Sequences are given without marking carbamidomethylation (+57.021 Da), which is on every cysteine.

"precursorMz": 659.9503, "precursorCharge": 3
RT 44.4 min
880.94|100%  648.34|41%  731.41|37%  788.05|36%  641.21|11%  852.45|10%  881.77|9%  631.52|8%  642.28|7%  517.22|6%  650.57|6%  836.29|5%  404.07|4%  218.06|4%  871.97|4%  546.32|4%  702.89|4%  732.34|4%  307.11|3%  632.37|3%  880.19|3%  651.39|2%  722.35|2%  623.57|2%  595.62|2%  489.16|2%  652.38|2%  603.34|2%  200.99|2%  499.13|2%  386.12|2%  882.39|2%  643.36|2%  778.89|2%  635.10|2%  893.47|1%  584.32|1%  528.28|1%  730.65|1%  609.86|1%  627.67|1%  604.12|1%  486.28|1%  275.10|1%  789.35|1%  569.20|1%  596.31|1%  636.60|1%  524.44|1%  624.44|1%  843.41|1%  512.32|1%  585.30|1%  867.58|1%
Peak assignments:
307.11	y2 +CK
595.62	y8++
702.89	y10++ +TL
731.41	y11++ +G
788.05	y12++ +I
852.45	y13++ +E
880.94	y14++ +G
641.21	y15+++ +C
218.06	b2 +GC
404.07	b4 +GE
517.22	b5 +I
836.29	b14++
722.35	y11-H2O++
871.97	y14-H2O++
489.16	a5
Top candidate: GCGEIGTLVHCWWDCK [secure]
Mods: only the fixed ones
Calculated monoisotopic mass: 1976.8332 Da
Intensity explained: 65%
Backbone bonds with an ion: 8 of 15
Neutral mass: 1976.829 Da
Stretches of unproven order: T7-L8, V9-D14, C15-K16

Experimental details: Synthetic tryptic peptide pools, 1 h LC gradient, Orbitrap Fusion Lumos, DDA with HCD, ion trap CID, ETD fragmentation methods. Experimental condition: run type: standard; material: synthetic tryptic peptide pool. Peptide fragmentation: CID. Low-resolution MS/MS; allow 0.5 m/z on fragment masses. These are synthetic peptides, not a digest.